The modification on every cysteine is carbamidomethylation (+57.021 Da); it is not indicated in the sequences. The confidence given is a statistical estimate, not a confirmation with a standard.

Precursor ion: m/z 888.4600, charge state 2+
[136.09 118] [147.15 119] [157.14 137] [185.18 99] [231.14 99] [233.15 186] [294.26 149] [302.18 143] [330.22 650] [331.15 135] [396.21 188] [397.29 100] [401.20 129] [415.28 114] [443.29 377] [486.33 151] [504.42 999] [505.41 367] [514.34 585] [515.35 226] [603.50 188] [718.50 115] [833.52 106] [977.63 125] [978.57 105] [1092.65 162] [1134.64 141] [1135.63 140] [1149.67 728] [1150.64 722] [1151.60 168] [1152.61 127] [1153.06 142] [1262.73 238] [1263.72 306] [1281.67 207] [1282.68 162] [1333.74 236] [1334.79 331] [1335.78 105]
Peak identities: 504.42 y4, 1149.67 y11, 330.22 b3, 514.34 b5, 443.29 b4, 505.41 y4 isotope, 1262.73 y12, 1333.74 y13, 515.35 b5 isotope, 603.50 y5, 1092.65 y10, 486.33 a5, 294.26 y2, 302.18 a3, 977.63 y9, 147.15 y1, 718.50 y6, 415.28 a4, 231.14 b2
Candidates, best first:
1. DDVIAIGDSATDVPLFK (very high)
Formula: C79H126N18O28 | Precursor mass error: +3.7 ppm | Bonds covered: 12 of 16 | Protein: Phosphoglycolate phosphatase (Nmar_0685, A9A492) | Protein's organism: Nitrosopumilus maritimus | Order not fixed by the main ion series: S9-T11, P14-L15

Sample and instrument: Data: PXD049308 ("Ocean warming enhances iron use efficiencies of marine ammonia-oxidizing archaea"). Species sampled: Nitrosopumilus maritimus SCM1. enzyme=trypsin. Spectra from Orbitrap Fusion. Low-resolution MS/MS; allow 0.5 m/z on fragment masses.